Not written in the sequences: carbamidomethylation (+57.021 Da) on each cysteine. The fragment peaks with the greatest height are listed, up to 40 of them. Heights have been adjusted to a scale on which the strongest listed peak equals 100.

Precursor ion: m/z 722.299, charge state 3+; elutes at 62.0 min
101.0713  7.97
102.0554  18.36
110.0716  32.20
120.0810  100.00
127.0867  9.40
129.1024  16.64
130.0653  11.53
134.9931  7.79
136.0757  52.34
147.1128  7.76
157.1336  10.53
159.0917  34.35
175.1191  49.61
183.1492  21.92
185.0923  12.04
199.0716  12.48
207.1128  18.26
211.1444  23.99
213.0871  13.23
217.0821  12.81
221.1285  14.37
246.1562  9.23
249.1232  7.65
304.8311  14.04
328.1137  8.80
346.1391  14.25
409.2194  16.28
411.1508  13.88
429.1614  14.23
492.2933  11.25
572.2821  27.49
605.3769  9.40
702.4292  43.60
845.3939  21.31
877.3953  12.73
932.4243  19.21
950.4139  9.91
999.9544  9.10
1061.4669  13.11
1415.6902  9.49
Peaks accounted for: {"175.12": "y(1)", "246.16": "y(2)", "409.22": "y(3)", "572.28": "y(4)", "845.39": "y(6)", "932.42": "y(7)", "1061.47": "y(8)", "213.09": "b(2)-H2O", "328.11": "b(3)-H2O", "429.16": "b(4)-H2O", "102.06": "a(1)", "199.07": "internal TD-H2O", "217.08": "internal TD", "221.13": "internal TF-CO", "249.12": "internal TF", "120.08": "imm. F", "136.08": "imm. Y", "159.09": "imm. W"}
Best candidate: ETDTFDTFM(+15.99)ESSWYYAR 0.90
Theoretical neutral mass: 2163.8732 Da
Matched intensity: 58%
From protein: Leucine--tRNA ligase (leuS, Q8XBN8)
Protein positions: 486-502
Protein's organism: Escherichia coli
Observed mass: 2163.875 Da
Order taken from the database: E1-M9, S12-W13

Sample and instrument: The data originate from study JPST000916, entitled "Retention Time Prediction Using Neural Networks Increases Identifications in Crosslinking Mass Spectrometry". This one is from Escherichia coli. The study develops a neural network (xiRT) to predict chromatographic retention times of crosslinked peptides and uses them to rescore crosslink identifications. Data come from a DSS-crosslinked E. coli lysate separated by SEC, SCX, hSAX and reversed-phase chromatography, and from a crosslinked Fanconi anaemia monoubiquitin ligase complex separated by SCX and reversed phase. Conditions of this sample: strain: K-12 BW25113; material: cell lysate (soluble high molecular weight proteome); treatment: crosslinked with disuccinimidyl suberate; extract: SEC fractions pooled, SCX and hSAX fractionation; fraction: SCX 18, hSAX 10. Digestion of the proteins employed trypsin. For these measurements the instrument was Q Exactive.